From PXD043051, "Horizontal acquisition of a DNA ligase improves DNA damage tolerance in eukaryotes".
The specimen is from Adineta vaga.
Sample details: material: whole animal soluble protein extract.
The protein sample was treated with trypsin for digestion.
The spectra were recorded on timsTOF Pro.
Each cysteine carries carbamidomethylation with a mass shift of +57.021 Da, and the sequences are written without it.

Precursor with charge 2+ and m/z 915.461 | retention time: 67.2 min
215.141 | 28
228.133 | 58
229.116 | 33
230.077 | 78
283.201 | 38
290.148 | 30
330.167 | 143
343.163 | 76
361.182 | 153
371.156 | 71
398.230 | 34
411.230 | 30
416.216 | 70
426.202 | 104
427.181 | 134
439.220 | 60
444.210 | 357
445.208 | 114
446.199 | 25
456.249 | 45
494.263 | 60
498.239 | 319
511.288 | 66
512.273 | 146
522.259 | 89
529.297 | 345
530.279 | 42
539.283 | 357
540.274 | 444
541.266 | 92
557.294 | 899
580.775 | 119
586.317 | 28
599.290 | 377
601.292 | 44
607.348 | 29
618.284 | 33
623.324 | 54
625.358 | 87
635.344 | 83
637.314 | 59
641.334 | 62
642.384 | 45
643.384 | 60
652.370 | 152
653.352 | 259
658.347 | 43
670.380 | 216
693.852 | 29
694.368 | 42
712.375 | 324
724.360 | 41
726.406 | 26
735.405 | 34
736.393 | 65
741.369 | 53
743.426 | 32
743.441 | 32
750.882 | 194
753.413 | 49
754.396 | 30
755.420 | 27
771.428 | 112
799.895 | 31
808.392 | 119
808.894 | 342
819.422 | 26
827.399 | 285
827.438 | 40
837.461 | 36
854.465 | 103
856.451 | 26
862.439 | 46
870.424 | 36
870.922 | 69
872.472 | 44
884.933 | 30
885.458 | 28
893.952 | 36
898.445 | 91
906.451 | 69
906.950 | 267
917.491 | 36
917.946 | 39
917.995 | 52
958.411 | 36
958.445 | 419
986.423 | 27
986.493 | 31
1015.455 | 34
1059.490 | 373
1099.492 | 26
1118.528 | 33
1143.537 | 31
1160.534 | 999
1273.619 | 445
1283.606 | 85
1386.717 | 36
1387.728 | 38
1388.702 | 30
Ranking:
  TIDNLITTMDLTHADR: 0.99
Chemical formula: C76H128N22O28S
Matched intensity: 76%
Backbone bonds with an ion: 13 of 15
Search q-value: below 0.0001
From protein: VWFA domain-containing protein (EDS130_LOCUS432, A0A814G5F3)
Measured neutral mass: 1828.907 Da
Peak identities: {"b2": 215.141, "NL internal": 228.133, "ID internal": 229.116, "DN internal": 230.077, "y2": 290.148, "b3": 330.167, "IDN internal": 343.163, "y3": 361.182, "a4": 416.216, "b4-H2O": 426.202, "b4-NH3": 427.181, "b4": 444.210, "IDNL internal": 456.249, "y4": 498.239, "a5": 529.297, "b5-H2O": 539.283, "b5-NH3": 540.274, "b5": 557.294, "y10++": 580.775, "y5": 599.290, "y11++": 637.314, "a6": 642.384, "b6-H2O": 652.370, "b6-NH3": 653.352, "b6": 670.380, "y12++": 693.852, "y6-H2O": 694.368, "y6": 712.375, "a7": 743.426, "y13++": 750.882, "b7-H2O": 753.413, "b7-NH3": 754.396, "b7": 771.428, "y14++": 808.392, "y7": 827.399, "b8-H2O": 854.465, "b8": 872.472, "precursor-H2O++": 906.451, "precursor-NH3++": 906.950, "y8": 958.445, "b9-NH3": 986.493, "y9": 1059.490, "b10": 1118.528, "y10": 1160.534, "y11": 1273.619, "y12": 1386.717, "y12 13C": 1387.728}